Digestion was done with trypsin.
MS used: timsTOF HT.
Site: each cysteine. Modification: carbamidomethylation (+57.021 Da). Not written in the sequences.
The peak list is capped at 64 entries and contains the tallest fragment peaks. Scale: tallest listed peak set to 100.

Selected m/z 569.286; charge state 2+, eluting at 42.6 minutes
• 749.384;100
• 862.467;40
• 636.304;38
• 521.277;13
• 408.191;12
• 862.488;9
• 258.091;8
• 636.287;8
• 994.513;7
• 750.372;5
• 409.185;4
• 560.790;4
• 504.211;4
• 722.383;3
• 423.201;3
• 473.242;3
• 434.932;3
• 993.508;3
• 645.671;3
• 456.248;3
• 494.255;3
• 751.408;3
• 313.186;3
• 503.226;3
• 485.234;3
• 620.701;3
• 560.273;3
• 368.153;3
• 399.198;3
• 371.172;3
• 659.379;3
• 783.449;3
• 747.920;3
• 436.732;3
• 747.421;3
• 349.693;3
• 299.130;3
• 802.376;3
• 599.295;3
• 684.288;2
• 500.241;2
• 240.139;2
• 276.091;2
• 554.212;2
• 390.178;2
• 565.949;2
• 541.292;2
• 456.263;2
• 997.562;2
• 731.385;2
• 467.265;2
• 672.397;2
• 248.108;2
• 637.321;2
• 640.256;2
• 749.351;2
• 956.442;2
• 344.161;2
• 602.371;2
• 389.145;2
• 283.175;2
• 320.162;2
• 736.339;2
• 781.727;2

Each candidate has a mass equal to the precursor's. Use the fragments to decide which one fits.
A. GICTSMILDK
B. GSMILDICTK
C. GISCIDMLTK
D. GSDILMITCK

GSMILDICTK, labeled B. Count the b and y ions that match: 0 for A, 6 for B, 0 for C and 3 for D.

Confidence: 0.99
Interpreted peaks: 408.191 -> y3; 521.277 -> y4; 636.304 -> y5; 749.384 -> y6; 862.467 -> y7; 993.508 -> y8; 390.178 -> y3-H2O; 258.091 -> b3-H2O; 371.172 -> b4-H2O; 248.108 -> a3; 560.273 -> precursor-H2O(2+); 389.145 -> DIC internal; 473.242 -> MILD internal